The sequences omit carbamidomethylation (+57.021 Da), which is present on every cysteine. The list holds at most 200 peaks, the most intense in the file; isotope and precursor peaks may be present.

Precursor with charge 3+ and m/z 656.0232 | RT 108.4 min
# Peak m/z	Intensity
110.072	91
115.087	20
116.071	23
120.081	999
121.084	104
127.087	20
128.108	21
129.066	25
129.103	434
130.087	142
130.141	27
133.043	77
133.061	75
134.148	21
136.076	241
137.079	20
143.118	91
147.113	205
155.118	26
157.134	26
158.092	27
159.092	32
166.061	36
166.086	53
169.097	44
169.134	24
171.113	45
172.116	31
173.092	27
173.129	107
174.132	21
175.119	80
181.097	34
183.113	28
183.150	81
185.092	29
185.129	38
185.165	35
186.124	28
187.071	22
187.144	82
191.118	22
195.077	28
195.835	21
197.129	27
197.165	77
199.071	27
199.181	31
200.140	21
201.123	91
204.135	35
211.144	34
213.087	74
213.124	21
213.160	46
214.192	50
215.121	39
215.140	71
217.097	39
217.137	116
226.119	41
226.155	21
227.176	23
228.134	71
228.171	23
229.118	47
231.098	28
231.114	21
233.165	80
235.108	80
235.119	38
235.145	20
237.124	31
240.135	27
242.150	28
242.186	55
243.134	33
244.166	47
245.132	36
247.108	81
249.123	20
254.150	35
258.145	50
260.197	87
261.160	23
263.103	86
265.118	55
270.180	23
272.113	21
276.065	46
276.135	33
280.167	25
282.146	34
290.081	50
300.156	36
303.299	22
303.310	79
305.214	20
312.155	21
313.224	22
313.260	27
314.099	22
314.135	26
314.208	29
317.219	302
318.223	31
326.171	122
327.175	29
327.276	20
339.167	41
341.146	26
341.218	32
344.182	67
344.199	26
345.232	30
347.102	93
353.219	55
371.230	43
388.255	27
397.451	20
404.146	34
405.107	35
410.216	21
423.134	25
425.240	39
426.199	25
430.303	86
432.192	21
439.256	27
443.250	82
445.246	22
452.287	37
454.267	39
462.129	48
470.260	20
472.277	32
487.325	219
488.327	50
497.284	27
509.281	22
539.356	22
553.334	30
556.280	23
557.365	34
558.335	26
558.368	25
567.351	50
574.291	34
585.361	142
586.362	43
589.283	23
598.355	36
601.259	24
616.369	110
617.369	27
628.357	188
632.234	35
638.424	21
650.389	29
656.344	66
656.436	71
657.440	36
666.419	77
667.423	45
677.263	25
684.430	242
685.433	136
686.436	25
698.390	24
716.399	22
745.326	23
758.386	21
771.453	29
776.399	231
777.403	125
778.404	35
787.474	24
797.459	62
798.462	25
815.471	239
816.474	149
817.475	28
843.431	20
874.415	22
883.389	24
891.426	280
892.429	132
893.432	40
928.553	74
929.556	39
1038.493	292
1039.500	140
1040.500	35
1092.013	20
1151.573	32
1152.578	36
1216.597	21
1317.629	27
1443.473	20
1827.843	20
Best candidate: KIETIVMIFDCEGLGLK
How sure: confident, 99%
Chemical formula: C88H148N20O26S2 | Error: +8.3 ppm | Matched intensity: 67% | Backbone bonds with an ion: 15 of 16 | Species: Mus musculus
Annotation:
m/z 120.08: imm. F
m/z 121.08: imm. F iso1
m/z 129.10: y1-H2O
m/z 130.09: y1-NH3
m/z 133.04: imm. C(cam)
m/z 143.12: internal-GL-CO
m/z 147.11: y1
m/z 171.11: internal-GL
m/z 185.17: internal-IV-CO
m/z 187.07: internal-EG
m/z 187.14: internal-TI-CO
m/z 197.13: internal-TI-H2O
m/z 213.09: internal-ET-H2O
m/z 213.16: internal-IV
m/z 214.19: a2
m/z 215.14: internal-TI
m/z 217.14: internal-MI-CO
m/z 228.13: internal-GLG
m/z 231.10: internal-ET
m/z 233.17: internal-IF-CO
m/z 235.11: internal-FD-CO
m/z 242.19: b2
m/z 243.13: internal-IE
m/z 244.17: y5(2+)
m/z 245.13: internal-MI
m/z 260.20: y2
m/z 261.16: internal-IF
m/z 263.10: internal-FD
m/z 276.07: internal-DC
m/z 282.15: internal-EGL-H2O
m/z 290.08: internal-CE
m/z 300.16: internal-EGL
m/z 314.21: internal-TIV
m/z 317.22: y3
m/z 318.22: y3 iso1
m/z 326.17: internal-IET-H2O
m/z 327.18: internal-IET-H2O iso1
m/z 341.22: internal-GLGL
m/z 344.18: internal-IET
m/z 344.20: internal-IVM
m/z 347.10: internal-CEG
m/z 353.22: b3-H2O
m/z 371.23: b3
m/z 405.11: internal-DCE
m/z 423.13: internal-FDC
m/z 430.30: y4
m/z 443.25: internal-ETIV
m/z 445.25: internal-TIVM
m/z 454.27: b4-H2O
m/z 462.13: internal-DCEG
m/z 472.28: b4
m/z 487.33: y5
m/z 488.33: y5 iso1
m/z 557.37: a5
m/z 558.37: a5 iso1
m/z 567.35: b5-H2O
m/z 585.36: b5
m/z 586.36: b5 iso1
m/z 598.36: y6-H2O
m/z 616.37: y6
m/z 617.37: y6 iso1
m/z 656.44: a6
m/z 657.44: a6 iso1
m/z 666.42: b6-H2O
m/z 667.42: b6-H2O iso1
m/z 684.43: b6
m/z 685.43: b6 iso1
m/z 686.44: b6 iso2
m/z 758.39: y7-H2O
m/z 776.40: y7
m/z 777.40: y7 iso1
m/z 778.40: y7 iso2
m/z 787.47: a7
m/z 797.46: b7-H2O
m/z 798.46: b7-H2O iso1
m/z 815.47: b7
m/z 816.47: b7 iso1
m/z 817.48: b7 iso2
m/z 891.43: y8
m/z 892.43: y8 iso1
m/z 893.43: y8 iso2
m/z 928.55: b8
m/z 929.56: b8 iso1
m/z 1038.49: y9
m/z 1039.50: y9 iso1
m/z 1040.50: y9 iso2
m/z 1151.57: y10
m/z 1152.58: y10 iso1

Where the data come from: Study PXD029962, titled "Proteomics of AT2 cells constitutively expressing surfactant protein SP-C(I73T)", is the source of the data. The sample derives from Mus musculus. Experimental condition: strain: C57BL/6J; material: isolated lung alveolar type 2 cells; genotype: wild type (WT/CreERT). The peptides result from digestion with trypsin. Acquisition details: instrument Q Exactive HF, fragmentation HCD.